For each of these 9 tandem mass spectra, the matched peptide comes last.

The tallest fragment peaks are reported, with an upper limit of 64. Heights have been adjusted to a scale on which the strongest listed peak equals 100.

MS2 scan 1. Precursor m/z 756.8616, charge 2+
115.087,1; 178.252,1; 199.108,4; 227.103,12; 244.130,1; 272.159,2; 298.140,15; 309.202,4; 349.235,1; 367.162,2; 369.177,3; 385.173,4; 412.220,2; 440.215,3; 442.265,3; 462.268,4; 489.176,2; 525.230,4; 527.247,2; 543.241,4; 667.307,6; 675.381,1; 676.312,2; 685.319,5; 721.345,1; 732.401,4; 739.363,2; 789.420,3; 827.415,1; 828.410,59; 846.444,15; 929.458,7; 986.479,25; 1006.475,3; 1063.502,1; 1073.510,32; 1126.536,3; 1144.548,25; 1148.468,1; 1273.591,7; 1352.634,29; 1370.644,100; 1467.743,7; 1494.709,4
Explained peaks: 115.087 [a2] | 199.108 [internal-TP] | 227.103 [internal-PE] | 272.159 [y2] | 298.140 [internal-APE] | 369.177 [b4] | 385.173 [internal-PEAS] | 412.220 [a5] | 440.215 [b5] | 442.265 [y4] | 527.247 [b6] | 543.241 [internal-PEASGT] | 667.307 [b8-H2O] | 685.319 [b8] | 721.345 [y15(2+)] | 828.410 [y8] | 929.458 [y9] | 986.479 [y10] | 1073.510 [y11] | 1126.536 [y12-H2O] | 1144.548 [y12] | 1273.591 [y13] | 1352.634 [y14-H2O] | 1370.644 [y14]
Best match: AAPEASGTPSSDAVSR[Label:13C(6)15N(4)]
Confidence: secure, 99%
Mods: a heavy SILAC label on R16 | Precursor error: -0.3 ppm | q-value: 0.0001 | Organism: Homo sapiens | Order not shown by the fragments: P9-D12, A13-V14, S15-R16

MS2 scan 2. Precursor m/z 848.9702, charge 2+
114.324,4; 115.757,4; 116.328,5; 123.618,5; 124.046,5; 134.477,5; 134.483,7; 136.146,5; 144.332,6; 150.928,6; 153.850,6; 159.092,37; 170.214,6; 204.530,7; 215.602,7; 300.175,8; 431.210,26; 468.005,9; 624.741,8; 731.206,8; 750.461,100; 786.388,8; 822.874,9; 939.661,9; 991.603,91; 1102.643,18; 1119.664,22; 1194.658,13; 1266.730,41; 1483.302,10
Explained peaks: 159.092 [W immonium] | 300.175 [internal-LW] | 431.210 [b3] | 750.461 [y8] | 991.603 [y11] | 1102.643 [y12-NH3] | 1119.664 [y12] | 1266.730 [y13]
Best match: MLWFQGAIPAAIATAK[Label:13C(6)15N(2)]
Confidence: probable, 90%
Mods: a heavy SILAC label on K16 | Precursor error: -0.2 ppm | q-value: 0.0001 | Organism: Homo sapiens | Order not shown by the fragments: M1-W3, G6-I8, P9-K16

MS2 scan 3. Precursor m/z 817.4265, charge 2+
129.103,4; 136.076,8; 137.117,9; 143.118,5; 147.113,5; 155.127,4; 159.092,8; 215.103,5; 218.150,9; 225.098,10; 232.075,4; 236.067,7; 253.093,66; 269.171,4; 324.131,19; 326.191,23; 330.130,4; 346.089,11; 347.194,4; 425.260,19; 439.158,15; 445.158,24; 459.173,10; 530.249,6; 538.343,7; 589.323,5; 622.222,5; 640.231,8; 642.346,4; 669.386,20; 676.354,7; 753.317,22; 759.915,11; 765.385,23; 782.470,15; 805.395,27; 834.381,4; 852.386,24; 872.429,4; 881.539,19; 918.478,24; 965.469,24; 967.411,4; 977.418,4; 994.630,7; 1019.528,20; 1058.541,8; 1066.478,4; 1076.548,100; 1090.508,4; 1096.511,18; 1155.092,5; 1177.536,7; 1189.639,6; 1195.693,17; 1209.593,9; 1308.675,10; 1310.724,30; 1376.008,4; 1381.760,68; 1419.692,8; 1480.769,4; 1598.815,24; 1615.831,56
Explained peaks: 137.117 [y1-H2O] | 155.127 [y1] | 225.098 [a2] | 253.093 [b2] | 269.171 [y2] | 324.131 [b3] | 326.191 [y3] | 425.260 [y4] | 439.158 [b4] | 538.343 [y5] | 622.222 [b6-H2O] | 640.231 [b6] | 669.386 [y6] | 753.317 [b7] | 759.915 [y14(2+)] | 782.470 [y7] | 834.381 [b8-H2O] | 852.386 [b8] | 881.539 [y8] | 965.469 [b9] | 994.630 [y9] | 1096.511 [b10] | 1195.693 [y11] | 1209.593 [b11] | 1308.675 [b12] | 1310.724 [y12] | 1381.760 [y13]
Best match: DHADSNIVIMLVGNK[Label:13C(6)15N(2)]
Confidence: secure, 99%
Mods: a heavy SILAC label on K15 | Precursor error: -0.0 ppm | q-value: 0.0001 | Order not shown by the fragments: S5-N6

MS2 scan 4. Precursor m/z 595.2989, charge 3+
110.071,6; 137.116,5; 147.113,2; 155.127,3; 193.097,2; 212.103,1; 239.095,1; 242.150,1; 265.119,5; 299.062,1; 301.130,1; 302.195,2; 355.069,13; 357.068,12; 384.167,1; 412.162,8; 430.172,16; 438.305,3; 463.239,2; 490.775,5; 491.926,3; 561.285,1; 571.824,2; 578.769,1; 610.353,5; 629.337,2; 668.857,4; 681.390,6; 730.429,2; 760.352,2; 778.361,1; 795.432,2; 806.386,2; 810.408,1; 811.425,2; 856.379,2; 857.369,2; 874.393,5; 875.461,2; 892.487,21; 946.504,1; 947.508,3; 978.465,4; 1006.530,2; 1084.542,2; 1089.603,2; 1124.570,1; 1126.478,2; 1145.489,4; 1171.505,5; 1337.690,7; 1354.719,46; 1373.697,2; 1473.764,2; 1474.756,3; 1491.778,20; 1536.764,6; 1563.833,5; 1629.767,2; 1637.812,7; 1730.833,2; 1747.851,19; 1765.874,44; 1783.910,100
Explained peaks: 110.071 [H immonium] | 137.116 [y1-H2O] | 155.127 [y1] | 212.103 [internal-NP] | 265.119 [a2] | 301.130 [internal-YH] | 302.195 [y2] | 412.162 [b3-H2O] | 430.172 [b3] | 438.305 [y3] | 463.239 [internal-PDK[Label:13C(6)15N(2)]N] | 571.824 [y10(2+)] | 578.769 [b10-H2O(2+)] | 610.353 [y5] | 629.337 [y11(2+)] | 668.857 [y12-H2O(2+)] | 681.390 [y6] | 760.352 [b6-H2O] | 778.361 [b6] | 795.432 [y7] | 806.386 [b14-H2O(2+)] | 874.393 [b7-H2O] | 875.461 [y8-NH3] | 892.487 [y8] | 1006.530 [y9] | 1337.690 [y12-NH3] | 1354.719 [y12] | 1473.764 [y13-H2O] | 1474.756 [y13-NH3] | 1491.778 [y13] | 1629.767 [b14] | 1637.812 [y14-NH3]
Best match: EYHPDK[Label:13C(6)15N(2)]NPNAGDK[Label:13C(6)15N(2)]FK[Label:13C(6)15N(2)]
Confidence: secure, 99%
Mods: a heavy SILAC label on K6, a heavy SILAC label on K13 and a heavy SILAC label on K15 | Precursor error: -0.2 ppm | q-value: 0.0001 | Organism: Homo sapiens | Order not shown by the fragments: E1-Y2, G11-D12

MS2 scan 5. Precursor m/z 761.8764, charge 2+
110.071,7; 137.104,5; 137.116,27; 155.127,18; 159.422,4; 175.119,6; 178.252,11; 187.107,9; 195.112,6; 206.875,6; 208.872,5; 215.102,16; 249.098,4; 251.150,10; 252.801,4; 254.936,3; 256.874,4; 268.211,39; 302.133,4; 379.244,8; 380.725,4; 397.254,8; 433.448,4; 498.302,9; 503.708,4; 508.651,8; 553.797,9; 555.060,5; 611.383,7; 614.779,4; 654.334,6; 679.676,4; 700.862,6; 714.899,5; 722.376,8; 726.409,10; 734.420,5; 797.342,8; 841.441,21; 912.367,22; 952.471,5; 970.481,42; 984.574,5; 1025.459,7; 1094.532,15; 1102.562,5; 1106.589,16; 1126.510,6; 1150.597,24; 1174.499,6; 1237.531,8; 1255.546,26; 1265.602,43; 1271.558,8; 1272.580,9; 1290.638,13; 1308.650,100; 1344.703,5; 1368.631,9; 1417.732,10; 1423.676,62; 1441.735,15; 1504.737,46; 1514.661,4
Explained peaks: 137.116 [y1-H2O] | 155.127 [y1] | 187.107 [a2] | 215.102 [b2] | 268.211 [y2] | 302.133 [b3] | 379.244 [y3-H2O] | 397.254 [y3] | 498.302 [y4] | 553.797 [y9(2+)] | 611.383 [y5] | 726.409 [y6] | 797.342 [b7] | 841.441 [y7] | 912.367 [b8] | 952.471 [y8-H2O] | 970.481 [y8] | 1025.459 [b9] | 1106.589 [y9] | 1126.510 [b10] | 1237.531 [b11-H2O] | 1255.546 [b11] | 1290.638 [y11-H2O] | 1308.650 [y11] | 1368.631 [b12] | 1423.676 [y12]
Best match: VDSDK[Label:13C(6)15N(2)]EDDITELK[Label:13C(6)15N(2)]
Confidence: secure, 99%
Mods: a heavy SILAC label on K5 and a heavy SILAC label on K13 | Precursor error: +0.1 ppm | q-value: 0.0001 | Organism: Homo sapiens | Order not shown by the fragments: none

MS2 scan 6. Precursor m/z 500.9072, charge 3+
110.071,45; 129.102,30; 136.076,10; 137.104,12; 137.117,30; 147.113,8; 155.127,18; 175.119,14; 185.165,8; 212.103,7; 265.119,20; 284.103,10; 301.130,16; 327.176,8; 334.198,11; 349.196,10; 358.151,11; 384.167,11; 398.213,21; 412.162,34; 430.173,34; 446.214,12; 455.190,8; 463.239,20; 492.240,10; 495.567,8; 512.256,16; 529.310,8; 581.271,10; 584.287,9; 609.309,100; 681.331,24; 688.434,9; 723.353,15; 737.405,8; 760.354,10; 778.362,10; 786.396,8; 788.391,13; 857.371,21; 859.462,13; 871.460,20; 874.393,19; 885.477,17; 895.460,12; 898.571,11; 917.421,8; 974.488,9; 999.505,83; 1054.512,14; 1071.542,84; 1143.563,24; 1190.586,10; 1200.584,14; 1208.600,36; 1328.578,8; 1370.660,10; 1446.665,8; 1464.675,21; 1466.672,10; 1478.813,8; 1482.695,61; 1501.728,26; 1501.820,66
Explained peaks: 110.071 [H immonium] | 136.076 [Y immonium] | 137.117 [y1-H2O] | 155.127 [y1] | 212.103 [internal-NP] | 265.119 [a2] | 301.130 [internal-YH] | 327.176 [y3] | 349.196 [internal-PDK[Label:13C(6)15N(2)]] | 398.213 [y4] | 412.162 [b3-H2O] | 430.173 [b3] | 455.190 [internal-PNAGD] | 463.239 [internal-PDK[Label:13C(6)15N(2)]N] | 512.256 [y5] | 609.309 [y6] | 723.353 [y7] | 760.354 [b6-H2O] | 778.362 [b6] | 859.462 [y8] | 874.393 [b7-H2O] | 974.488 [y9] | 1054.512 [y10-NH3] | 1071.542 [y10] | 1190.586 [y11-H2O] | 1208.600 [y11] | 1328.578 [b12-H2O]
Best match: EYHPDK[Label:13C(6)15N(2)]NPNAGDK[Label:13C(6)15N(2)]
Confidence: secure, 99%
Mods: a heavy SILAC label on K6 and a heavy SILAC label on K13 | Precursor error: +1.5 ppm | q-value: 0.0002 | Organism: Homo sapiens | Order not shown by the fragments: E1-Y2, G11-D12

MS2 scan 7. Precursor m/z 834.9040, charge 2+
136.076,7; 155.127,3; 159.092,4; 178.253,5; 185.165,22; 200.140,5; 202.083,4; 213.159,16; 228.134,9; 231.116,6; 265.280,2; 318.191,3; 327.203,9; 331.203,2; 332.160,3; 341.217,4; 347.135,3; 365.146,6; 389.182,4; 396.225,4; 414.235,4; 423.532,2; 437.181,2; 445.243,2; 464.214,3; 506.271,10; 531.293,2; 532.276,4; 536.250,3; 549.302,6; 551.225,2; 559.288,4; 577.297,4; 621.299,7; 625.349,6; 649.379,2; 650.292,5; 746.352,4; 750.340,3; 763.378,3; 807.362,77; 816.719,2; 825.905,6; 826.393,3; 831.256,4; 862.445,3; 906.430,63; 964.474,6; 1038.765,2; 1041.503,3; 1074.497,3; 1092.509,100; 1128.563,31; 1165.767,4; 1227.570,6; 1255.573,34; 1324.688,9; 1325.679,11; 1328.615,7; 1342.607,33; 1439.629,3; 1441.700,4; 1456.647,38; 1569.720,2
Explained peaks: 136.076 [Y immonium] | 155.127 [y1] | 159.092 [W immonium] | 185.165 [a2] | 200.140 [internal-LN-CO] | 202.083 [internal-NS] | 213.159 [b2] | 228.134 [internal-LN] | 318.191 [y2] | 327.203 [b3] | 347.135 [internal-NSY-H2O] | 365.146 [internal-NSY] | 396.225 [b4-H2O] | 414.235 [b4] | 437.181 [internal-SYW] | 506.271 [y4] | 536.250 [internal-SYWV] | 549.302 [a5] | 551.225 [internal-NSYW] | 559.288 [b5-H2O] | 577.297 [b5] | 621.299 [y5] | 746.352 [b6-NH3] | 750.340 [y6] | 763.378 [b6] | 807.362 [y7] | 825.905 [parent-H2O(2+)] | 826.393 [parent-NH3(2+)] | 862.445 [b7] | 906.430 [y8] | 1074.497 [y9-H2O] | 1092.509 [y9] | 1255.573 [y10] | 1342.607 [y11] | 1439.629 [y12-NH3] | 1456.647 [y12] | 1569.720 [y13]
Best match: VLNSYWVGEDSTYK[Label:13C(6)15N(2)]
Confidence: secure, 99%
Mods: a heavy SILAC label on K14 | Precursor error: +0.7 ppm | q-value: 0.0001 | Organism: Homo sapiens | Order not shown by the fragments: S11-T12

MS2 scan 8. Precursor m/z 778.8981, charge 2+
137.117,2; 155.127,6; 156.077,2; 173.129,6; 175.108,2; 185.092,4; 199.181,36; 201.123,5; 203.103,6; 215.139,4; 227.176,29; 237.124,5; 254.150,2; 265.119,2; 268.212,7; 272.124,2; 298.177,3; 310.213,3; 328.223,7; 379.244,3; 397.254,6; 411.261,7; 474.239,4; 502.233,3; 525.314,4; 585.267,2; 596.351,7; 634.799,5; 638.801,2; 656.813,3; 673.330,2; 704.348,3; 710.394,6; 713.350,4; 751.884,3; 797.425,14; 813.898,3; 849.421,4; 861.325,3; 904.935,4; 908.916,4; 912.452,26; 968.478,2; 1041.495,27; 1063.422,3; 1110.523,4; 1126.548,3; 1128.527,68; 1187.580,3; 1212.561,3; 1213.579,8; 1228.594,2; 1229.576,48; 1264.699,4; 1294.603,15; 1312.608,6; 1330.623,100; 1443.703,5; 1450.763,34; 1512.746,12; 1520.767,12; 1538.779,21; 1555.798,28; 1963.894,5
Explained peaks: 137.117 [y1-H2O] | 155.127 [y1] | 175.108 [internal-TT-CO] | 185.092 [internal-TT-H2O] | 199.181 [a2] | 203.103 [internal-TT] | 215.139 [internal-LT] | 227.176 [b2] | 268.212 [y2] | 310.213 [b3-H2O] | 328.223 [b3] | 379.244 [y3-H2O] | 397.254 [y3] | 411.261 [b4-H2O] | 525.314 [y4] | 596.351 [y5] | 656.813 [y12-H2O(2+)] | 710.394 [y6] | 713.350 [y13-H2O(2+)] | 797.425 [y7] | 912.452 [y8] | 1041.495 [y9] | 1110.523 [y10-H2O] | 1128.527 [y10] | 1229.576 [y11] | 1312.608 [y12-H2O] | 1330.623 [y12] | 1443.703 [y13]
Best match: ILTTSEDSNAQEIK[Label:13C(6)15N(2)]
Confidence: secure, 99%
Mods: a heavy SILAC label on K14 | Precursor error: -0.3 ppm | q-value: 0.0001 | Organism: Homo sapiens | Order not shown by the fragments: none

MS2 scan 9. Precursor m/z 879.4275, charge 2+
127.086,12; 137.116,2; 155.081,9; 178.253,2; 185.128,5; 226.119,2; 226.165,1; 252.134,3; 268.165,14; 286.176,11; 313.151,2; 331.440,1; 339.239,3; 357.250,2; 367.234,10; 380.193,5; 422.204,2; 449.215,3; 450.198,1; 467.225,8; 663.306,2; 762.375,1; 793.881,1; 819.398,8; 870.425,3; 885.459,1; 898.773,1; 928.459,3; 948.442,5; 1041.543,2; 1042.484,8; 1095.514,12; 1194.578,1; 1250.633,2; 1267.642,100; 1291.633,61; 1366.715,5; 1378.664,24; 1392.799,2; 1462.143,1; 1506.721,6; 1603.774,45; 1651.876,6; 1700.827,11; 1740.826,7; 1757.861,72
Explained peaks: 127.086 [a2] | 155.081 [b2] | 185.128 [y1] | 226.119 [internal-PQ] | 252.134 [b3] | 313.151 [internal-PQS] | 380.193 [b4] | 449.215 [b5-H2O] | 450.198 [b5-NH3] | 467.225 [b5] | 663.306 [y5] | 762.375 [y6] | 793.881 [y14-NH3(2+)] | 819.398 [y7] | 870.425 [parent-H2O(2+)] | 948.442 [y8] | 1194.578 [y10] | 1291.633 [y11] | 1378.664 [y12] | 1506.721 [y13] | 1603.774 [y14] | 1700.827 [y15] | 1757.861 [parent]
Best match: GPPQSPVFEGVYNNSR[Label:13C(6)15N(4)]
Confidence: secure, 99%
Mods: a heavy SILAC label on R16 | Precursor error: -0.2 ppm | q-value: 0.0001 | Organism: Homo sapiens | Order not shown by the fragments: V7-F8, Y12-S15

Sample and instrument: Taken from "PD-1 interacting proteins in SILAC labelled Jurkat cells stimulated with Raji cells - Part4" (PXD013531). Organism: Homo sapiens. Jurkat-PD-1-OST cells mixed with SILAC heavy (Lys8/Arg10) Raji cells plus SEE, lysed in n-dodecyl-β-maltoside, Strep-Tactin affinity purification, trypsin digestion; Orbitrap Fusion Lumos HCD data-dependent acquisition. Sample details: strain: Jurkat T cells with heavy-labelled Raji B cells; material: PD-1-OST affinity-purified complexes from cell lysate; extract: Strep-Tactin affinity purification. The proteins underwent trypsin digestion. Data acquired on Orbitrap Fusion Lumos. These are deconvoluted peaks, so an ion of higher charge, the precursor included, can appear at its 1+ m/z.